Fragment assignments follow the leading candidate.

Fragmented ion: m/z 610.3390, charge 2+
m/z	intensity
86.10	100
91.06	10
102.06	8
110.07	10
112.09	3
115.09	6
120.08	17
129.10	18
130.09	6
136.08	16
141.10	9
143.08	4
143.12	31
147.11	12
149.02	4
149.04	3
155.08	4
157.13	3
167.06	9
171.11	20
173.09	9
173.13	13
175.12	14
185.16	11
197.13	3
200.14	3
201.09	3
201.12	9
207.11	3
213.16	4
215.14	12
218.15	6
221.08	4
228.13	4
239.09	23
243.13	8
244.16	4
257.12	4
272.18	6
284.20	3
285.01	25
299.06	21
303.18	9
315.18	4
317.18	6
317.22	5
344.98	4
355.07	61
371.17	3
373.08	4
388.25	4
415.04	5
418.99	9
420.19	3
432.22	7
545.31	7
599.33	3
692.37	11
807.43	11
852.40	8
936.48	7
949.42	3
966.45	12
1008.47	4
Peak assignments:
y1: 147.11
y2: 218.15
y3: 317.22
y4: 388.25
y8: 807.43
y9: 936.48
b2: 171.11
b3: 284.20
y1-H2O: 129.10
y1-NH3: 130.09
y2-H2O: 200.14
y2-NH3: 201.12
a2: 143.12
int NAA: 257.12
int SFNA: 420.19
Imm-L/I: 86.10
Imm-E: 102.06
Imm-F: 120.08
Putative peptide: AVIESFNAAVAK, almost certain, 99%
Monoisotopic mass: 1218.6608 Da; Share of listed intensity explained: 40%; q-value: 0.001; Observed mass: 1218.663 Da

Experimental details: The specimen is from Schistosoma mansoni. Conditions of this sample: material: male posterior third (back end); time: adult, 45 days after mouse infection; sex: male. The peptides result from digestion with trypsin.